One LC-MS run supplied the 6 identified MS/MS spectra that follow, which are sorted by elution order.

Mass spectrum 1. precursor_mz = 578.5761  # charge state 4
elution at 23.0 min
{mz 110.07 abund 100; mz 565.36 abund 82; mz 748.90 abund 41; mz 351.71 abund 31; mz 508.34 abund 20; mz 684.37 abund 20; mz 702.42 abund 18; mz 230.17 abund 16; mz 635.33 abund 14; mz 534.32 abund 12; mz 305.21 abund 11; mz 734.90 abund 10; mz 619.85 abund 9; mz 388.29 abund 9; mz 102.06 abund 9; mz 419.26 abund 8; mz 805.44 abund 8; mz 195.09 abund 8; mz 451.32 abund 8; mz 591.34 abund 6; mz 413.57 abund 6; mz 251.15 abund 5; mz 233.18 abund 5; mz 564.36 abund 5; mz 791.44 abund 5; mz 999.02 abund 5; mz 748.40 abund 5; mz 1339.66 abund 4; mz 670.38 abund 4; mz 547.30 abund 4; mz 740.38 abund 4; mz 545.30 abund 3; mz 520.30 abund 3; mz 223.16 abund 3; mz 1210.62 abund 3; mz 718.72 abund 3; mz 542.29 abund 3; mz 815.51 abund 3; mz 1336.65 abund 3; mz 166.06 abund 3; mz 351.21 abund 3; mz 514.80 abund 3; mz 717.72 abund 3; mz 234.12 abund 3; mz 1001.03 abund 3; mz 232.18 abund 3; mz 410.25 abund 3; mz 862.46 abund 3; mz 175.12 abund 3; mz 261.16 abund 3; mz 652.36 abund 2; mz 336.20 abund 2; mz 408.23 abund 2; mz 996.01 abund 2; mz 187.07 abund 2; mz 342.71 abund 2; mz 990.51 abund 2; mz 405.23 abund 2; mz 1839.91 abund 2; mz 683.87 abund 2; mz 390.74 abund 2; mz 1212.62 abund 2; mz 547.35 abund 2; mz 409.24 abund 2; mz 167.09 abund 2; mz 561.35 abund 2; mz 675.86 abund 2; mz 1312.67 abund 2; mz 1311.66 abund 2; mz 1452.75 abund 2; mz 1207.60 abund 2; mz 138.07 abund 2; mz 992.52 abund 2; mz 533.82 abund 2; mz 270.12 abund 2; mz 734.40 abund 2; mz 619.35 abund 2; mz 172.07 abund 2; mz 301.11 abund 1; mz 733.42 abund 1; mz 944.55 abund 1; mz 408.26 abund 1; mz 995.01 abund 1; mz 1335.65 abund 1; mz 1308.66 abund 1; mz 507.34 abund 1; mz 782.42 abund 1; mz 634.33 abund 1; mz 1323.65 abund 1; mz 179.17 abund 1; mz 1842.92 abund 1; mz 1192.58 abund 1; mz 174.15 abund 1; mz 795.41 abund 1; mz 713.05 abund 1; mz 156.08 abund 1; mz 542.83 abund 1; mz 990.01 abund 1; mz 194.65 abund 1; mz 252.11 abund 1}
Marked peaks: y1 +K[+304.2071] = 451.32, y2 +G = 508.34, y3 +G = 565.36, y4 +H = 702.42, y4²⁺ = 351.71, y5 +L = 815.51, y5²⁺ = 408.26, y6 +E = 944.55, b1 +[+304.2071]-N = 419.26, b2 +T = 520.30, b3 +D = 635.33, b4²⁺ +K[+304.2071] = 534.32, b5²⁺ +N = 591.34, b6²⁺ +G = 619.85, b7²⁺ +E = 684.37, b8²⁺ +E = 748.90, b9²⁺ +L = 805.44, y3-H2O = 547.35, b7-NH3²⁺ = 675.86, b8-NH3²⁺ = 740.38, internal-HG-CO = 167.09, internal-NG = 172.07, internal-GE = 187.07, internal-HG = 195.09, internal-LH-CO = 223.16, internal-LH = 251.15, internal-HGG = 252.11, internal-NGE = 301.11, internal-K[+304.2071]NGE = 733.42, immonium E = 102.06, immonium H = 110.07, whole tag = 305.21
First choice: [+304.2071]-NTDK[+304.2071]NGEELHGGK[+304.2071]
Assignment confidence: confident, 99%

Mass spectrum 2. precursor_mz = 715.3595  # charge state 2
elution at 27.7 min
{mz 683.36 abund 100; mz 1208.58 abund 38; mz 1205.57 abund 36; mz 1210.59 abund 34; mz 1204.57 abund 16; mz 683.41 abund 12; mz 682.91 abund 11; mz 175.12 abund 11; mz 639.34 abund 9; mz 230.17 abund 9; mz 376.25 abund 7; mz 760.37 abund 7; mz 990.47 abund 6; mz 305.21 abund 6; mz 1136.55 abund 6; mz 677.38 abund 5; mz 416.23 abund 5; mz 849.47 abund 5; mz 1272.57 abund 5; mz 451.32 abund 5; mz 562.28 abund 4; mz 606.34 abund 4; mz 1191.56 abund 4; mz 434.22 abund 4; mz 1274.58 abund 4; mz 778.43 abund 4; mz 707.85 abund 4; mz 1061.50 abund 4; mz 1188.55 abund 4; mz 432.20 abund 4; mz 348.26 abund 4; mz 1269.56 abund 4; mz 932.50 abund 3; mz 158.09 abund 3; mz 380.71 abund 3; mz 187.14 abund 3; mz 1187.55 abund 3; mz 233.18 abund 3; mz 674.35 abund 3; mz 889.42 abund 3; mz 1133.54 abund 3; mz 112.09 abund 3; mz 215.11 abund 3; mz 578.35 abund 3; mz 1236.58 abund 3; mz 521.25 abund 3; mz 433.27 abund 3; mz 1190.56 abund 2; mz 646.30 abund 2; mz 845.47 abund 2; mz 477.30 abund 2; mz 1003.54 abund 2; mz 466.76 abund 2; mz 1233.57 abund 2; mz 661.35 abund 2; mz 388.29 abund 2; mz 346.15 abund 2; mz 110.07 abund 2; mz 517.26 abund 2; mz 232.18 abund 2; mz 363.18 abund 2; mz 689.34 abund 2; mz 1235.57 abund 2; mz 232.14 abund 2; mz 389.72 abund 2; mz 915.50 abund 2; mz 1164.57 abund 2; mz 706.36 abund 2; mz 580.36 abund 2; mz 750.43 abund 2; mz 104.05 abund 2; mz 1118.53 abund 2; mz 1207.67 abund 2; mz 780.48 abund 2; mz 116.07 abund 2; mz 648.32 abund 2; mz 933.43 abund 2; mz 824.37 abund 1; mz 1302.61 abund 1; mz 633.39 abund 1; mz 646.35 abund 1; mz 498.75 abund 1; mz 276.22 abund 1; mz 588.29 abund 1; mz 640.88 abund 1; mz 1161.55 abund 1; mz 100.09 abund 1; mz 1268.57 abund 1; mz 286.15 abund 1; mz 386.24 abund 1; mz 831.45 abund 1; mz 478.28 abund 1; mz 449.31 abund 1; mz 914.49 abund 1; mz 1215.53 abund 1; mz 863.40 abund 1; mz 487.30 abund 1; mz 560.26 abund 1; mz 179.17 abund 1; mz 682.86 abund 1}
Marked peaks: y1 +R = 175.12, y2 +G = 232.14, y3 +M = 363.18, y4 +A = 434.22, y8 = 824.37, b1 +[+304.2071]-A = 376.25, b2 +T = 477.30, b3 +E = 606.34, b4 +A = 677.38, b5 +T = 778.43, b6 +A = 849.47, y1-NH3 = 158.09, y2-NH3 = 215.11, y3-NH3 = 346.15, y5-CH4SO = 517.26, y6-CH4SO = 588.29, y7-CH4SO = 689.34, y9-CH4SO = 889.42, y10-CH4SO = 990.47, b6-H2O = 831.45, b7-CH4SO = 932.50, b8-CH4SO = 1003.54, a1 = 348.26, a2 = 449.31, a3 = 578.35, a5 = 750.43, precursor-CH4SO²⁺ = 683.36, precursor-H2O²⁺ = 706.36, immonium M = 104.05, immonium R-NH3 = 112.09, whole tag = 305.21
First choice: [+304.2071]-ATEATAM[+15.9949]AMGR
Assignment confidence: probable, 90%

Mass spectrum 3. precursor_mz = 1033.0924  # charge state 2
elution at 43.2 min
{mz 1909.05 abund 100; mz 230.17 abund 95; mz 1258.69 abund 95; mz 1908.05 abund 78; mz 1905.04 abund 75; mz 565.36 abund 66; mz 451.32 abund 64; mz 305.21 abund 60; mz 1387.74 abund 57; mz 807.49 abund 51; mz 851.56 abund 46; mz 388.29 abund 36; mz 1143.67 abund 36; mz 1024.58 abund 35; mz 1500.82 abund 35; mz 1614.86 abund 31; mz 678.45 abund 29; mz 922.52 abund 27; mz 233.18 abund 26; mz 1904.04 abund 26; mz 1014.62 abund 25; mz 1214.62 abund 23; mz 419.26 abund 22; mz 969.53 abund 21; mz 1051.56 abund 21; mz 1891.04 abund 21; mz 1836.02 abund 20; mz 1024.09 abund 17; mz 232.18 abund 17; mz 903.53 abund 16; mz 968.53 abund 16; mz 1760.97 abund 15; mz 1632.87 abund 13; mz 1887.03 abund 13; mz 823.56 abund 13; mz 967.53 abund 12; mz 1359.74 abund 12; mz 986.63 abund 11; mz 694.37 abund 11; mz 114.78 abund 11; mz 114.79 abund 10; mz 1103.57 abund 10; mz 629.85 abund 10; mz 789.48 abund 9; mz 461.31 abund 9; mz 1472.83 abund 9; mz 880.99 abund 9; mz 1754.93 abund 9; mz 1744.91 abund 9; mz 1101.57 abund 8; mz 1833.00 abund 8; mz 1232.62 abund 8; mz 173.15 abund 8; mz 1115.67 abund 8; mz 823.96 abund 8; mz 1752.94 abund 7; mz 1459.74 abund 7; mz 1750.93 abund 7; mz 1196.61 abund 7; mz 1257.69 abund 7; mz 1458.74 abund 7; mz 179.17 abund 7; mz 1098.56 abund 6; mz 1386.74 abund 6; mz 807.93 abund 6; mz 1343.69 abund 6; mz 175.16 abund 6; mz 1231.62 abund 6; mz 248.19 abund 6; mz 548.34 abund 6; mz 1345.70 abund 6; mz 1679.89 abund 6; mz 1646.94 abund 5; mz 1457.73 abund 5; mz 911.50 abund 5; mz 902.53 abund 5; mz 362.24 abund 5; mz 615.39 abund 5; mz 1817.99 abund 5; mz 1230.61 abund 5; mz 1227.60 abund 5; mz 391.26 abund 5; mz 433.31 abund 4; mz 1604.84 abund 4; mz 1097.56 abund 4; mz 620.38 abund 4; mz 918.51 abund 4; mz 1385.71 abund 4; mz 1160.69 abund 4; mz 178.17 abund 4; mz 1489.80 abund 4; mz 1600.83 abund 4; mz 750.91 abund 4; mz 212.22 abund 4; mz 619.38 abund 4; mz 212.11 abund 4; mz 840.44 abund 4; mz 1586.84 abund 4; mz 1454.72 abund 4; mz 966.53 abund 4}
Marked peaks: y1 +K[+304.2071] = 451.32, y2 +N = 565.36, y3 +I = 678.45, y4 +E = 807.49, y5 +D = 922.52, y6 +E = 1051.56, y7 +Y = 1214.62, y8 +K[+304.2071] = 1646.94, y8²⁺ = 823.96, b1 +[+304.2071]-N = 419.26, b2 +K[+304.2071] = 851.56, b3 +Y = 1014.62, b4 +E = 1143.67, b5 +D = 1258.69, b5²⁺ = 629.85, b6 +E = 1387.74, b6²⁺ = 694.37, b7 +I = 1500.82, b7²⁺ = 750.91, b8 +N = 1614.86, b8²⁺ = 807.93, y1-H2O = 433.31, y2-NH3 = 548.34, y4-H2O = 789.48, y7-H2O = 1196.61, a1 = 391.26, a2 = 823.56, a3 = 986.63, a4 = 1115.67, a6 = 1359.74, a7 = 1472.83, precursor-H2O²⁺ = 1024.09, precursor-NH3²⁺ = 1024.58, internal-K[+304.2071]YED = 840.44, whole tag = 305.21
First choice: [+304.2071]-NK[+304.2071]YEDEINK[+304.2071]
Assignment confidence: confident, 99%

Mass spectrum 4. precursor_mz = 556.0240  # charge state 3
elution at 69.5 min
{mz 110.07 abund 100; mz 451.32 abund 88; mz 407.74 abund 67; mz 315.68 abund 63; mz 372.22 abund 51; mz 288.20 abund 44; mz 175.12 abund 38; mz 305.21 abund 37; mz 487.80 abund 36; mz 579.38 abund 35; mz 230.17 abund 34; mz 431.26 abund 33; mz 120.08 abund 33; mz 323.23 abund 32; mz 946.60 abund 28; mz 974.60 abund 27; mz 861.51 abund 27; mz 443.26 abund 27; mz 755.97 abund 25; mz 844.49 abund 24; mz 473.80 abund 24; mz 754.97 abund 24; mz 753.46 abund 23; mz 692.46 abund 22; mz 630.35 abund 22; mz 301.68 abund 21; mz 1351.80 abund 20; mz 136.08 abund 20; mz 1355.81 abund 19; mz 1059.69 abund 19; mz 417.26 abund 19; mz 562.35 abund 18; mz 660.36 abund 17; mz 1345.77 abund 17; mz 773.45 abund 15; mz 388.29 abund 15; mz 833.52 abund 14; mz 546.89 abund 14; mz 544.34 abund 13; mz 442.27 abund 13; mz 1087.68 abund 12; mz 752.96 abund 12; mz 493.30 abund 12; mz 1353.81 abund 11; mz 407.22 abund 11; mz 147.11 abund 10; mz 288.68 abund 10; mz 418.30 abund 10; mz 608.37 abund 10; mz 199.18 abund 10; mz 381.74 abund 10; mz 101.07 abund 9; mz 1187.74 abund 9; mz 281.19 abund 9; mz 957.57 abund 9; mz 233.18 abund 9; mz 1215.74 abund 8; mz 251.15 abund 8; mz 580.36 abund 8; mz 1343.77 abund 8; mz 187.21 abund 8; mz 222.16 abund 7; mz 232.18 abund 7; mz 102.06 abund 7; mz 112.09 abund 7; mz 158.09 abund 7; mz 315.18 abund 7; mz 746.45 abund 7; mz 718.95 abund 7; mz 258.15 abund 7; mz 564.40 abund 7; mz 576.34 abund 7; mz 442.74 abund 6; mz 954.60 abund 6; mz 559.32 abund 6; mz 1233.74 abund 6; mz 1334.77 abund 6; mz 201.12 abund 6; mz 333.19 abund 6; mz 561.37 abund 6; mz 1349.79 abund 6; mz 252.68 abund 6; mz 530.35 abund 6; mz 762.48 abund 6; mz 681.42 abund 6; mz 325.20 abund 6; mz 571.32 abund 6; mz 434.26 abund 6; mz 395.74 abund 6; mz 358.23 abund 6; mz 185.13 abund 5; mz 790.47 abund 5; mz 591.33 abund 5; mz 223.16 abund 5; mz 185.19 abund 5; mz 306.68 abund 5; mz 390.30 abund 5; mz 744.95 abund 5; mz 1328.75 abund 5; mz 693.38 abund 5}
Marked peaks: y1 +K[+304.2071] = 451.32, y2 +Q = 579.38, y3 +L = 692.46, b2 +[+304.2071]-RD = 576.34, b2²⁺ = 288.68, b4 +TL = 790.47, b4²⁺ = 395.74, b5 +A = 861.51, b5²⁺ = 431.26, b6 +L = 974.60, b6²⁺ = 487.80, b7 +L = 1087.68, b7²⁺ = 544.34, b8 +Q = 1215.74, b8²⁺ = 608.37, y2-H2O = 561.37, y2-NH3 = 562.35, y8-H2O = 1187.74, b2-NH3 = 559.32, b3-NH3 = 660.36, b4-NH3 = 773.45, b5-NH3 = 844.49, b6-NH3 = 957.57, a4 = 762.48, a5 = 833.52, a6 = 946.60, a7 = 1059.69, immonium Q = 101.07, immonium R-NH3 = 112.09, whole tag = 305.21
First choice: [+304.2071]-RDTLALLQK[+304.2071]
Assignment confidence: confident, 99%

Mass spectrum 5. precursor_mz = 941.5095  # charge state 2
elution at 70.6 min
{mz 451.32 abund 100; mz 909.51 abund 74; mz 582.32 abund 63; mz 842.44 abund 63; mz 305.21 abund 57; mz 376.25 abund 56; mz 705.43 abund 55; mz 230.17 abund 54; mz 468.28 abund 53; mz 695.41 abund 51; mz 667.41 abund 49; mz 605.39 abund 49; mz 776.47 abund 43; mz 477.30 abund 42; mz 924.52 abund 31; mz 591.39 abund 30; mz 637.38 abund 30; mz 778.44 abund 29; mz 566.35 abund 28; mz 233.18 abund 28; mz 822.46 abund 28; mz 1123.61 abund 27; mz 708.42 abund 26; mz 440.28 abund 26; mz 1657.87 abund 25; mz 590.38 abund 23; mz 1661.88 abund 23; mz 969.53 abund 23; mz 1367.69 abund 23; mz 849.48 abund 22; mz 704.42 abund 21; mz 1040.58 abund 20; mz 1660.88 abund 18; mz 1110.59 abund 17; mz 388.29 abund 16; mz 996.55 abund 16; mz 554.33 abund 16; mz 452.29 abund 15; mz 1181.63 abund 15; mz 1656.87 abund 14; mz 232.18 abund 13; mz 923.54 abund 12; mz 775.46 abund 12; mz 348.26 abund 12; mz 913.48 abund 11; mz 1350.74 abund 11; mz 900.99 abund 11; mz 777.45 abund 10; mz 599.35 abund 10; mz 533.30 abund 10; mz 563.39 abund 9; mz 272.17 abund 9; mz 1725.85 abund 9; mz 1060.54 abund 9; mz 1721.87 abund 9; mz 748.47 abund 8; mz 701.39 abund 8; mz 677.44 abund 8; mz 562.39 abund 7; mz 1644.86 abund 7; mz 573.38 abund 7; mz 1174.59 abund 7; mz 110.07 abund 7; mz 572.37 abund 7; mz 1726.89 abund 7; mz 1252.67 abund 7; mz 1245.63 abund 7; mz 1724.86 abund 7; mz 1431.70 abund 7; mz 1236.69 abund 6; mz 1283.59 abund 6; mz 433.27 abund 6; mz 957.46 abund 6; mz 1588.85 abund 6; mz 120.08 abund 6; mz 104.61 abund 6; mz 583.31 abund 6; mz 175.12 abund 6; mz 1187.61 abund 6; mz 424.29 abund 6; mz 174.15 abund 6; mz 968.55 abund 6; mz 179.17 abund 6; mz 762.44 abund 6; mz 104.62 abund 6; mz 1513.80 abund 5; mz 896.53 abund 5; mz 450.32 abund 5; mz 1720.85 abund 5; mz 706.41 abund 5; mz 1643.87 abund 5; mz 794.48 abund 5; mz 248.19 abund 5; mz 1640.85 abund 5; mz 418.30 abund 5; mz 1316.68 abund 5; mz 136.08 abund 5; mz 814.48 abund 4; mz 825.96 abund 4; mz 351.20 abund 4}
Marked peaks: y1 +K[+304.2071] = 451.32, y2 +D = 566.35, y3 +A = 637.38, y4 +A = 708.42, y5 +N = 822.46, y6 +F = 969.53, y7 +A = 1040.58, y8 +M[+15.9949] = 1187.61, b1 +[+304.2071]-Y = 468.28, b2 +N = 582.32, b3 +I = 695.41, b4 +M[+15.9949] = 842.44, b5 +A = 913.48, b6 +F = 1060.54, b7 +N = 1174.59, b8 +A = 1245.63, b10 +AD = 1431.70, y8-CH4SO = 1123.61, y9-CH4SO = 1236.69, b4-CH4SO = 778.44, b5-CH4SO = 849.48, b6-CH4SO = 996.55, b7-CH4SO = 1110.59, b8-CH4SO = 1181.63, b9-CH4SO = 1252.67, b10-CH4SO = 1367.69, a1 = 440.28, a2 = 554.33, a3 = 667.41, precursor-CH4SO²⁺ = 909.51, immonium F = 120.08, immonium Y = 136.08, whole tag = 305.21
First choice: [+304.2071]-YNIM[+15.9949]AFNAADK[+304.2071]
Assignment confidence: confident, 99%

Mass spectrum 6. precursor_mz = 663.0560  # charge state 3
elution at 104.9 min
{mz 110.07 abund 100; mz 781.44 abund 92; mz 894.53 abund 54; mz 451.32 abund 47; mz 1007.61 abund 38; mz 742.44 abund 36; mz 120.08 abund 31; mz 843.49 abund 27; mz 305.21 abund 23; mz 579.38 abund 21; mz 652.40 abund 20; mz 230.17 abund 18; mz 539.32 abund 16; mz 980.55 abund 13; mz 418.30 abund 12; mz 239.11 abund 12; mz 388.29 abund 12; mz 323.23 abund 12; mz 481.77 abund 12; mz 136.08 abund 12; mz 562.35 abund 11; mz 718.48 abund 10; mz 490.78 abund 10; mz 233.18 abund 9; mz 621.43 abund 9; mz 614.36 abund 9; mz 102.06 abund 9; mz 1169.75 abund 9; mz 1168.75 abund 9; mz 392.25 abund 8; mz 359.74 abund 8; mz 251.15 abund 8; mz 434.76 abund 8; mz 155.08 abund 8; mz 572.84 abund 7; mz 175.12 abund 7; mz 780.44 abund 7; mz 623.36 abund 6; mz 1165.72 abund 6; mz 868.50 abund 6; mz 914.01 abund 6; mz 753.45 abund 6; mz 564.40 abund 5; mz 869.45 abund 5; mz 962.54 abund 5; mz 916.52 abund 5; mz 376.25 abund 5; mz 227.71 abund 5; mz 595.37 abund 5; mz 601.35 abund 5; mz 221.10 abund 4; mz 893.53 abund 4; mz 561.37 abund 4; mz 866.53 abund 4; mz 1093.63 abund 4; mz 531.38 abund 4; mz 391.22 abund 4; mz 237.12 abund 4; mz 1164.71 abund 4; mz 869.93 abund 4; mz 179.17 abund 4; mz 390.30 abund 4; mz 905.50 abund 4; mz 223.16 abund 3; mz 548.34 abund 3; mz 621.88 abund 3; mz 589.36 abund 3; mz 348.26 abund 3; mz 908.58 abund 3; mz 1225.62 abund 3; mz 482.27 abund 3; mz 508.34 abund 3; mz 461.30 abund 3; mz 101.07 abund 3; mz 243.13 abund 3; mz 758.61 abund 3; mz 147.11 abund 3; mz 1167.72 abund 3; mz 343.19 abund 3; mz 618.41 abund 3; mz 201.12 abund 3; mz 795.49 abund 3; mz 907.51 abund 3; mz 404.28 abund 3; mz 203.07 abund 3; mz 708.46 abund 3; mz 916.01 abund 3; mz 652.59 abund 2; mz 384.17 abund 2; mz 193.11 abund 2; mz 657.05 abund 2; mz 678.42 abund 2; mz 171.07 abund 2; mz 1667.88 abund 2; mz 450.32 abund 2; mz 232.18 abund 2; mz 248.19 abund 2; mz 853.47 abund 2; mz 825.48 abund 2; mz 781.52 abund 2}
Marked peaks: y1 +K[+304.2071] = 451.32, y2 +Q = 579.38, y3 +Y = 742.44, y4 +T = 843.49, y5 +H = 980.55, y5²⁺ = 490.78, y6 +L = 1093.63, b1 +[+304.2071]-S = 392.25, b2 +F = 539.32, b3 +L = 652.40, b4 +E = 781.44, b5 +I = 894.53, b6 +L = 1007.61, b7²⁺ +H = 572.84, b8²⁺ +T = 623.36, y2-H2O = 561.37, y2-NH3 = 562.35, y4-H2O = 825.48, y5-H2O = 962.54, y5-H2O²⁺ = 481.77, y5-NH3²⁺ = 482.27, b8-H2O²⁺ = 614.36, a4 = 753.45, a5 = 866.53, precursor-H2O³⁺ = 657.05, internal-HT-H2O = 221.10, internal-LH-CO = 223.16, internal-HT = 239.11, internal-LE = 243.13, internal-LH = 251.15, immonium Q = 101.07, immonium E = 102.06, immonium H = 110.07, immonium F = 120.08, immonium Y = 136.08, whole tag = 305.21
First choice: [+304.2071]-SFLEILHTYQK[+304.2071]
Assignment confidence: confident, 99%

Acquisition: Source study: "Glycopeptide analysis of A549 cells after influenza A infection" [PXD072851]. Recorded for this sample: organism: Homo sapiens; influenza A virus; strain: A549; material: cells; fraction: F14. Protein cleavage by trypsin. Peptide fragmentation: HCD.